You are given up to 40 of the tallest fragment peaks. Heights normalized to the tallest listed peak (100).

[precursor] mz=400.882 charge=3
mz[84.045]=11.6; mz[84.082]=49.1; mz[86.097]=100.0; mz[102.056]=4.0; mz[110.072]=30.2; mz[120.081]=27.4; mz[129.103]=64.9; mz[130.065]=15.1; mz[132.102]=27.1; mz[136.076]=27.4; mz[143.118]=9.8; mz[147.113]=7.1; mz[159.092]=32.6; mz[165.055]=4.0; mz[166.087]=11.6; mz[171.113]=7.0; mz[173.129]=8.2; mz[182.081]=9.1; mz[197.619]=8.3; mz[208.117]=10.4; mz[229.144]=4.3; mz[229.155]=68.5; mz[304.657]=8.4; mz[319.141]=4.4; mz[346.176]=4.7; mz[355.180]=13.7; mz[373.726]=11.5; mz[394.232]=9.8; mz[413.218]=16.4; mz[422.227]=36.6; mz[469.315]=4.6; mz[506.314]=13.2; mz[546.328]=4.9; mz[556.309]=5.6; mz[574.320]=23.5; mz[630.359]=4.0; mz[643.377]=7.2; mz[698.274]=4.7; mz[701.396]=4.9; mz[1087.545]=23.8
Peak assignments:
  132.102 y1
  422.227 b3
  304.657 b4^2
  355.180 b5^2
  346.176 b5-18^2
  394.232 a3
  84.045 Q-17 immonium
  84.082 K-17 immonium
  86.097 L/I immonium
  110.072 H immonium
  159.092 W immonium
Interpretation: RQHWTMTKI
Probability correct: 99%
Next best: nothing close
PTMs: none
Formula: C53H85N17O13S
Theoretical neutral mass: 1199.6233 Da
Bonds covered: 4 of 8
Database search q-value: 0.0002
Source protein: Transcription intermediary factor 1-beta (TRIM28, Q13263)
Residues: 330-338
Protein's organism: Homo sapiens
Precursor neutral mass: 1199.624 Da
Stretches of unproven order: R1-H3, M6-K8

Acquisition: The sample originates from Homo sapiens. Tumor homogenized in CHAPS lysis buffer; MHC class I peptides immunoprecipitated with W6/32 antibody beads, dried; nano-LC C18 56-min gradient on Q Exactive HF, data-dependent top-20 MS/MS. Sample conditions: material: ovarian tumor tissue; clinical group: high-grade serous ovarian carcinoma; extract: MHC class I immunoprecipitated peptides (W6/32). Was there a digestion step? No, the peptides were measured without protease treatment. These spectra were measured on Q Exactive HF.